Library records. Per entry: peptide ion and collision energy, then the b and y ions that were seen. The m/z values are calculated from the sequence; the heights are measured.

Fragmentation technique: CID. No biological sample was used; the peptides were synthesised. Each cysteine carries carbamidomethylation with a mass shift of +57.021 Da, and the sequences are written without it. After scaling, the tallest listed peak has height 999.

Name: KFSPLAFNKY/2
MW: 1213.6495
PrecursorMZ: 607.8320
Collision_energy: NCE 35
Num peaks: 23
182.081 49 y1
276.171 328 b2
310.176 229 y2
363.203 557 b3
396.226 65 b7++
424.219 262 y3
426.734 65 y7++
453.248 16 b8++
460.255 164 b4
470.250 49 y8++
517.295 82 b9++
543.785 98 y9++
571.287 377 y4
573.340 426 b5
642.325 344 y5
644.377 786 b6
755.409 65 y6
791.445 639 b7
852.461 868 y7
905.488 590 b8
939.493 999 y8
1033.583 262 b9
1086.562 901 y9

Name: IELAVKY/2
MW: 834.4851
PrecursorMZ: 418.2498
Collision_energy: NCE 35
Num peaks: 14
182.081 170 y1
243.134 599 b2
297.186 10 y5++
310.176 80 y2
327.713 30 b6++
356.218 100 b3
361.708 60 y6++
409.245 160 y3
427.255 30 b4
480.282 210 y4
526.324 150 b5
593.366 999 y5
654.419 170 b6
722.408 110 y6

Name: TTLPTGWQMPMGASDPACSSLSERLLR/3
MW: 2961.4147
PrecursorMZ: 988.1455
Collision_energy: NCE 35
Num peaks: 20
694.869 410 y12++
752.383 26 y13++
757.388 51 b7
795.899 51 y14++
831.417 51 y15++
859.928 77 y16++
885.446 103 b8
886.547 26 y7
973.975 743 y18++
1016.487 77 b9
1039.495 487 y19++
1103.524 410 y20++
1196.564 231 y21++
1225.075 205 y22++
1275.599 103 y23++
1281.575 26 b24++
1324.125 999 y24++
1380.667 51 y25++
1388.731 51 y12
1574.698 26 b15

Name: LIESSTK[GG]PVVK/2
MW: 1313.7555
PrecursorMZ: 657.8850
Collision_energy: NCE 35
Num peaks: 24
227.175 270 b2
246.181 40 y2
342.724 50 y5++
345.250 20 y3
356.218 270 b3
393.248 20 y6++
437.237 20 b7++
442.302 929 y4
443.250 260 b4
480.280 40 y8++
485.764 80 b8++
530.282 90 b5
544.801 649 y9++
601.343 529 y10++
631.330 80 b6
684.440 300 y5
785.488 460 y6
872.520 300 y7
873.468 599 b7
959.552 679 y8
970.520 30 b8
1069.589 40 b9
1088.595 999 y9
1168.657 280 b10

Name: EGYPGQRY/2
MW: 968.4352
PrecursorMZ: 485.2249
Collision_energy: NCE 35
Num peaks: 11
182.081 30 y1
187.071 20 b2
310.661 999 y5++
338.182 80 y2
350.135 130 b3
392.193 100 y6++
394.688 20 b7++
466.241 30 y3
523.262 160 y4
620.315 599 y5
788.369 10 b7

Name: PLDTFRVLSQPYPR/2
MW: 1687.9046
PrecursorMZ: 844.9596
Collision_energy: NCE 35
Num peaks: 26
272.172 36 y2
326.171 48 b3
427.219 12 b4
515.290 48 b9++
532.288 214 y4
558.320 24 y9++
574.287 12 b5
579.319 12 b10++
627.846 24 b11++
631.854 83 y10++
660.346 131 y5
682.378 999 y11++
709.377 24 b12++
730.388 107 b6
739.891 178 y12++
747.378 202 y6
757.904 12 b13++
796.433 48 y13++
829.457 59 b7
860.462 214 y7
942.541 83 b8
959.531 285 y8
1029.573 48 b9
1157.631 214 b10
1417.747 155 b12
1514.800 24 b13

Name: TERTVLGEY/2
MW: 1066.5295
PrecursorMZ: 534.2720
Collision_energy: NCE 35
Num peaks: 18
182.081 460 y1
231.098 50 b2
294.161 20 b5++
311.124 140 y2
350.703 20 b6++
368.145 280 y3
379.214 20 b7++
387.199 120 b3
443.735 579 b8++
481.229 280 y4
488.246 40 b4
580.298 20 y5
587.315 390 b5
681.345 50 y6
700.399 979 b6
757.420 280 b7
837.446 120 y7
886.463 999 b8

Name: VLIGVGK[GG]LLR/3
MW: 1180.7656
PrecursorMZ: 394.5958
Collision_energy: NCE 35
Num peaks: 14
175.119 20 y1
213.160 130 b2
288.203 30 y2
322.216 10 y4++
326.244 20 b3
350.727 60 y5++
383.265 10 b4
400.261 10 y6++
401.287 30 y3
428.772 130 y7++
482.334 10 b5
485.314 999 y8++
541.856 130 y9++
700.446 20 y5

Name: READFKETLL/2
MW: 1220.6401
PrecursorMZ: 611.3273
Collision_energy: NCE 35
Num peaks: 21
245.186 60 y2
286.151 40 b2
310.145 10 b5++
346.234 10 y3
357.188 60 b3
374.193 60 b6++
375.723 20 y6++
438.714 250 b7++
472.215 969 b4
475.276 60 y4
489.238 240 b8++
533.277 10 y9++
545.780 999 b9++
603.371 649 y5
619.283 410 b5
747.378 300 b6
750.440 260 y6
865.467 20 y7
876.421 290 b7
977.469 60 b8
1090.553 20 b9

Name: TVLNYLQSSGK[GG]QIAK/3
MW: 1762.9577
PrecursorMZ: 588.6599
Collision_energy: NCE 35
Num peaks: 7
201.123 40 b2
466.762 10 y8++
668.865 20 y11++
725.886 70 y12++
773.915 40 b13++
782.428 999 y13++
932.516 10 y8

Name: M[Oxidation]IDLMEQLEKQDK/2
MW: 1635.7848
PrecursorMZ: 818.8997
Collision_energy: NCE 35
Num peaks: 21
262.140 500 y2
376.154 500 b3
390.198 333 y3
489.238 333 b4
518.293 833 y4
620.278 166 b5
631.326 666 y10++
647.336 500 y5
688.333 833 b11++
745.382 333 y12++
749.321 166 b6
760.420 500 y6
877.379 166 b7
888.479 500 y7
990.463 166 b8
1017.521 999 y8
1119.506 333 b9
1148.562 833 y9
1261.646 666 y10
1376.673 500 y11
1490.687 333 b12

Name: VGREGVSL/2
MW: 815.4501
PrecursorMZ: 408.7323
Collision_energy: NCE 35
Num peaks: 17
132.102 140 y1
157.097 80 b2
219.134 619 y2
299.669 20 b6++
313.198 50 b3
318.202 10 y3
330.687 20 y6++
343.185 180 b7++
359.198 30 y7++
375.224 20 y4
442.241 30 b4
499.262 50 b5
504.266 30 y5
598.331 999 b6
660.367 30 y6
685.363 330 b7
717.389 90 y7

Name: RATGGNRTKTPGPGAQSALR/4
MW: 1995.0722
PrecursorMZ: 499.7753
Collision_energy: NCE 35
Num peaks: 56
175.119 80 y1
238.465 10 b7+++
272.147 100 b8+++
279.143 110 b6++
287.669 20 y5++
288.203 60 y2
323.188 10 y6++
329.193 10 b3
348.528 20 b10+++
351.698 10 y7++
357.194 90 b7++
359.240 170 y3
380.879 160 b11+++
386.215 10 b4
400.225 999 y8++
407.718 40 b8++
428.574 50 y13+++
428.735 80 y9++
432.237 190 b13+++
443.236 30 b5
446.272 789 y4
451.244 160 b14+++
471.765 380 b9++
474.924 849 b15+++
477.262 260 y10++
480.607 300 y14+++
517.610 599 b16+++
518.622 100 y15+++
522.289 100 b10++
527.786 60 y11++
537.629 30 y16+++
546.620 170 b17+++
556.636 110 y17+++
557.279 170 b6
570.299 160 b18+++
570.815 80 b11++
574.331 559 y5
590.319 280 y18+++
591.833 40 y12++
599.326 849 b12++
607.994 130 b19+++
613.998 90 y19+++
642.357 50 y13++
645.368 300 y6
647.852 20 b13++
676.363 210 b14++
702.389 440 y7
711.882 310 b15++
713.380 80 b7
720.408 20 y14++
775.911 40 b16++
777.429 10 y15++
799.442 120 y8
854.945 20 b18++
856.464 90 y9
953.516 10 y10